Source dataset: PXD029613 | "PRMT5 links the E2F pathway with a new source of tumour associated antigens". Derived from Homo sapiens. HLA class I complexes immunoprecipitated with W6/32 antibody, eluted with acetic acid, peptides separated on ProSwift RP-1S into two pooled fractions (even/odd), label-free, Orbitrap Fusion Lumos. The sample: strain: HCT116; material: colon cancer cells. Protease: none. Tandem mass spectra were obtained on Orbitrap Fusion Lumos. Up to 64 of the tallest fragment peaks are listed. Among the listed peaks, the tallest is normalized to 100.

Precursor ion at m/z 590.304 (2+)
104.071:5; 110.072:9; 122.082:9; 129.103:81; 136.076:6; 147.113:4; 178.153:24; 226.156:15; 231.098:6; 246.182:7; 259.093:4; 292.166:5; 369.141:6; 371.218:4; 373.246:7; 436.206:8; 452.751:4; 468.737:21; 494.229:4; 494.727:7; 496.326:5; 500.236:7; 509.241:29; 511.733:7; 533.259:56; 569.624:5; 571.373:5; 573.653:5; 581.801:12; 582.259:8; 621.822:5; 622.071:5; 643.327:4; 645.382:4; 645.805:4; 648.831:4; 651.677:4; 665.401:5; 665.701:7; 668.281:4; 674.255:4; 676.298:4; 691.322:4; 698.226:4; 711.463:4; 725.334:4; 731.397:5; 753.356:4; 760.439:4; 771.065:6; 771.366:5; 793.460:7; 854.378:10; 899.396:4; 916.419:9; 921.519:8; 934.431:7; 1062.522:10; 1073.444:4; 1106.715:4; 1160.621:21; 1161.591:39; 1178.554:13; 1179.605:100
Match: EEQQKQYKV
How sure: 90%
Elemental formula: C51H82N14O18
Calculated mass: 1178.5932 Da
Bond coverage: 6 of 8
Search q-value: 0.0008
Precursor neutral mass: 1178.593 Da
Stretches of unproven order: K5-Q6
Fragment ions:
m/z 136.076: immonium Y
m/z 231.098: a2
m/z 246.182: y2
m/z 259.093: b2
m/z 369.141: b3-H2O
m/z 452.751: y7-NH3 2+
m/z 665.401: y5
m/z 753.356: b6-H2O
m/z 771.366: b6
m/z 793.460: y6
m/z 916.419: b7-H2O
m/z 921.519: y7
m/z 934.431: b7
m/z 1062.522: b8
m/z 1179.605: precursor